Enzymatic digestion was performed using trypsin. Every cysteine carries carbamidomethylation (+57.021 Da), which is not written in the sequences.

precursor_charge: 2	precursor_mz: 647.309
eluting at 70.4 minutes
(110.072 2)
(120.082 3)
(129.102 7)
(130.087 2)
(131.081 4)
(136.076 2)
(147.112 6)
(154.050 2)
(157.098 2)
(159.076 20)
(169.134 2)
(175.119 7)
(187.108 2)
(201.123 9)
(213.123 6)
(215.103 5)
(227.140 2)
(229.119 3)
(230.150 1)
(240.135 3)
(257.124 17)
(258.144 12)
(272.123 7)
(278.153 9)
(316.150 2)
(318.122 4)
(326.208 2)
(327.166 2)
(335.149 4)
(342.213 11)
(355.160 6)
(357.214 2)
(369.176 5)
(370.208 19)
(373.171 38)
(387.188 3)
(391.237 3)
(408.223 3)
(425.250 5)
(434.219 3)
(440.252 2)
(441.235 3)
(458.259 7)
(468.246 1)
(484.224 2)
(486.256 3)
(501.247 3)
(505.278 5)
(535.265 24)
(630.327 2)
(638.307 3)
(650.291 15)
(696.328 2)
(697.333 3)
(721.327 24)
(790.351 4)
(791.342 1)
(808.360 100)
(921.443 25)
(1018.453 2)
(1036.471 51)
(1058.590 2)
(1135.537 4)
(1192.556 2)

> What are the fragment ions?
y1+ at 175.12; y2+ at 335.15; y3+ at 434.22; y4+ at 535.27; y5+ at 650.29; y6+ at 721.33; y7+ at 808.36; y8+ at 921.44; y9+ at 1036.47; y10+ at 1135.54; y11+ at 1192.56; b2+ at 159.08; b3+ at 258.14; b4+ at 373.17; b5+ at 486.26; y2-NH3+ at 318.12; y7-H2O+ at 790.35; y9-H2O+ at 1018.45; b3-H2O+ at 240.14; b4-H2O+ at 355.16; b5-H2O+ at 468.25; a2+ at 131.08; a3+ at 230.15; a5+ at 458.26; p-H2O++ at 638.31; internal GV-CO at 129.10; internal GV at 157.10; internal VD-CO at 187.11; internal IS at 201.12; internal VD at 215.10; internal DI at 229.12; internal GVD at 272.12; internal DIS at 316.15; internal DISA at 387.19

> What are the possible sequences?
#1 TGVDISADTVCR (secure, 99%)